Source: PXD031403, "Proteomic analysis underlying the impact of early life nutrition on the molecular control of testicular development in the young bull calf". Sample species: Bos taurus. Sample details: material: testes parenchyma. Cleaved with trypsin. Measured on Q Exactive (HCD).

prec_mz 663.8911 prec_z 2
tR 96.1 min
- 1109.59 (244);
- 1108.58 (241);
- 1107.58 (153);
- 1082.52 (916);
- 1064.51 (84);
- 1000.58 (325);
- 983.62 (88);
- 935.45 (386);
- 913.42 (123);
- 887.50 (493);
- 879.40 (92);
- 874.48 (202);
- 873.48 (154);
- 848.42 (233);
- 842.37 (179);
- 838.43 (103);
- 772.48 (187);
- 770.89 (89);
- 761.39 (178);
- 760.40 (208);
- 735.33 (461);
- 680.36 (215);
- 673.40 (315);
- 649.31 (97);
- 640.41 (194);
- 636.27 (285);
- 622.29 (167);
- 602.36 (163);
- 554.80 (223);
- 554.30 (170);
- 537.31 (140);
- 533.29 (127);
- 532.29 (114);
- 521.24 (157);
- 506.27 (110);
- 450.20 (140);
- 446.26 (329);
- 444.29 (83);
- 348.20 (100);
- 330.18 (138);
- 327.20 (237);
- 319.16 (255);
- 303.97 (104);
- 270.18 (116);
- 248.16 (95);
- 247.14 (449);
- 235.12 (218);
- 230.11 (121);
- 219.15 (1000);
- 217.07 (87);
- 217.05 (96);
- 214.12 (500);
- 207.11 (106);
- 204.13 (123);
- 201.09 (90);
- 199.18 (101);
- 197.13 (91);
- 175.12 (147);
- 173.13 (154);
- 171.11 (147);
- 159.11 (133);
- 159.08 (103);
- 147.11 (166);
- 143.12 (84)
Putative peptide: VNILDVASGAVLR
ID confidence: firm, 98%
Other possibilities: -
Modifications: none
Formula: C58H103N17O18
Calculated monoisotopic mass: 1325.7667 Da
Matched intensity: 19%
Cleavages seen: 7 of 12
From protein: Transducin beta-like protein 3 (TBL3, Q2KJJ5)
Position in protein: 47-59
Precursor neutral mass: 1325.768 Da
Explained peaks: {"b2": 214.12, "y9": 887.50, "y10": 1000.58, "y7": 673.40, "b3": 327.20, "y8": 772.48, "y6": 602.36, "y1": 175.12, "b5-H2O": 537.31}